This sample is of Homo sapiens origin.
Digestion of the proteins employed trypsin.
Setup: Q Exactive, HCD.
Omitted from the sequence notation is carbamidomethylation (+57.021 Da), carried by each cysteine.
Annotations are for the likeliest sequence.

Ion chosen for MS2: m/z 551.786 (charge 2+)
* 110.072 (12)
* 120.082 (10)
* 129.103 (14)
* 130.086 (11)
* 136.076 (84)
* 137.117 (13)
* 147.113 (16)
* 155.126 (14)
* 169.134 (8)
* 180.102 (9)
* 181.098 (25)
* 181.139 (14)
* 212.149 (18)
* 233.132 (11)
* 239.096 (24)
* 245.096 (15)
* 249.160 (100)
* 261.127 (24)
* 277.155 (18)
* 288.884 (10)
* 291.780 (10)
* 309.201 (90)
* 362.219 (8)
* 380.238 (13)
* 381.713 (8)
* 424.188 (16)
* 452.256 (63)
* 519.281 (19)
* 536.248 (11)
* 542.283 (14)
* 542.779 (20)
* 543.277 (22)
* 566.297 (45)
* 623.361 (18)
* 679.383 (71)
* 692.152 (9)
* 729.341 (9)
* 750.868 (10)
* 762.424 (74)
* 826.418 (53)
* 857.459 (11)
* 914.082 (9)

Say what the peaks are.
y1 +R(+6) 181.14, y4 +PSS 452.26, y5 +N 566.30, y6 +L 679.38, y7 +M(ox) 826.42, b2 +YI 277.16, b3 +M(ox) 424.19, y7-CH4SO 762.42, a2 249.16, parent-H2O^2+ 542.78, parent-NH3^2+ 543.28, internal IM(ox)-CO 233.13, internal IM(ox) 261.13, Y immonium 136.08

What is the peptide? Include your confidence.
* YIM(ox)LNPSSR(+6), 99%

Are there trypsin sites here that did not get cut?
There are none.

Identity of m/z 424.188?
What appears at m/z 424.188 is b3, namely the first 3 residues (YIM), charge 1+.

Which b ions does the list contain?
b2 and b3.